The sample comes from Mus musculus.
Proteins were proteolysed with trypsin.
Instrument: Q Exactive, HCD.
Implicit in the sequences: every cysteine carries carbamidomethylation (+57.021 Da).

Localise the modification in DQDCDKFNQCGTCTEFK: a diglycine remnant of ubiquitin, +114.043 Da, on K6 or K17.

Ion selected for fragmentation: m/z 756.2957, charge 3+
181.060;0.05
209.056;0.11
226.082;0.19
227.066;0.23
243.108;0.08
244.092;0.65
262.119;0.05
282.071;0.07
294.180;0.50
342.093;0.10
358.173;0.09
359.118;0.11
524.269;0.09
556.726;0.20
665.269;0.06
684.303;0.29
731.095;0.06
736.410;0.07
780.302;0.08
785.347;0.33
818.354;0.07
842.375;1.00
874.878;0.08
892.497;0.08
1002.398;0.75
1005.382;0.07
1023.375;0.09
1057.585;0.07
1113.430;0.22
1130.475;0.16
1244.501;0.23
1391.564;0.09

The position is K6, as in DQDCDK(gg)FNQCGTCTEFK. Supporting ion data: y2 at 294.180, y7 at 842.375 and y8 at 1002.398. Fit: K6, not K17.

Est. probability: 0.99
Identified fragments: 226.082 (b2-H2O), 227.066 (b2-NH3), 243.108 (internal-NQ), 244.092 (b2), 262.119 (internal-FN), 294.180 (y2), 342.093 (b3-NH3), 358.173 (internal-DK(gg)), 359.118 (b3), 524.269 (y4), 556.726 (y9-H2O^2+), 665.269 (internal-CDK(gg)F), 684.303 (y5), 785.347 (y6), 842.375 (y7), 874.878 (y13^2+), 1002.398 (y8), 1005.382 (b7-H2O), 1023.375 (b7), 1113.430 (y9-NH3), 1130.475 (y9), 1244.501 (y10), 1391.564 (y11)